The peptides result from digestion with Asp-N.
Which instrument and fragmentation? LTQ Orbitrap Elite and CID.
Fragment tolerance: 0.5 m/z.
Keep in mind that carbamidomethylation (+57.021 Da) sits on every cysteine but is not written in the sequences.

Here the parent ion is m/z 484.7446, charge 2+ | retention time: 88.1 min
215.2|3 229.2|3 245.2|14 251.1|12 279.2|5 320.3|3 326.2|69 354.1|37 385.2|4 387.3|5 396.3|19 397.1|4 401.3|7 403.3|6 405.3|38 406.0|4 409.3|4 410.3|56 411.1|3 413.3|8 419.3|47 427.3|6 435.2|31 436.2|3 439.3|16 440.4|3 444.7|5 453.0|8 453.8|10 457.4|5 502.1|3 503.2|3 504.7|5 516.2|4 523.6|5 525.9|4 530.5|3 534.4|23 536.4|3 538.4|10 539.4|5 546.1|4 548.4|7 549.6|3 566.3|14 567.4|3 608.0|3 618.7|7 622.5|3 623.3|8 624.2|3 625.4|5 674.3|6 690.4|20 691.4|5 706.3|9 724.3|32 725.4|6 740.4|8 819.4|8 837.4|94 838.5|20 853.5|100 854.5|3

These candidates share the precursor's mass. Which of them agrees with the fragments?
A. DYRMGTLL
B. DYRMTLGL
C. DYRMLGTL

(A)
Counting the matched b and y ions gives 13 for A, 10 for B and 10 for C.

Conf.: very likely
Peak assignments: y2 (245.2), y4 (403.3), y5 (534.4), y6 (690.4), y7 (853.5), b2 (279.2), b3 (435.2), b4 (566.3), b5 (623.3), b6 (724.3), b7 (837.4), b7++ (419.3), y4-H2O (385.2), y5-H2O (516.2), b6-H2O (706.3), b7-H2O (819.4), a2 (251.1), b3 M+1 (436.2), b4 M+1 (567.4), b5 M+1 (624.2), y6 M+1 (691.4), b6 M+1 (725.4), b7 M+1 (838.5), y7 M+1 (854.5)